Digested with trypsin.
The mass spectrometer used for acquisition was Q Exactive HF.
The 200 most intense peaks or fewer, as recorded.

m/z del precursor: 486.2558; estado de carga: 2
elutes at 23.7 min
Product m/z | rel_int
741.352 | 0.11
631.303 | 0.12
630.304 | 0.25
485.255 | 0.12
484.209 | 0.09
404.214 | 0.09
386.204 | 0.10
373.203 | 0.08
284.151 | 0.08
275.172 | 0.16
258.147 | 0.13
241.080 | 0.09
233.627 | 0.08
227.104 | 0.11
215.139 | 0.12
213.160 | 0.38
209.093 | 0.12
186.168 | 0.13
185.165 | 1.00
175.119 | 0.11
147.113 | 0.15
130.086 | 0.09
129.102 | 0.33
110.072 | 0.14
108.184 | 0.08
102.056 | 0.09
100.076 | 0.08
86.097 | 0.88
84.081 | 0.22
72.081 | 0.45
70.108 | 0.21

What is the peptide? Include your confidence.
1. VIEPEEQK (confidence 99%)

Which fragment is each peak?
185.165 = a2, 86.097 = L/I immonium, 72.081 = V immonium, 213.160 = b2, 129.102 = y1-H2O, 630.304 = y5, 84.081 = K-NH3 immonium, 275.172 = y2, 147.113 = y1, 186.168 = a2 13C, 258.147 = y2-NH3, 631.303 = y5 13C, 209.093 = int. EP-H2O, 227.104 = int. EP, 386.204 = y3-H2O, 404.214 = y3, 102.056 = E immonium, 130.086 = y1-NH3

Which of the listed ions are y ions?
y1, y2, y3 and y5.

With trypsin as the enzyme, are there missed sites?
No site was missed.

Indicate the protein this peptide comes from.
DUF3042 domain-containing protein (SPD_0582, A0A0H2ZMX2, Streptococcus pneumoniae), residues 31 to 38.

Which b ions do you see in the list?
b2.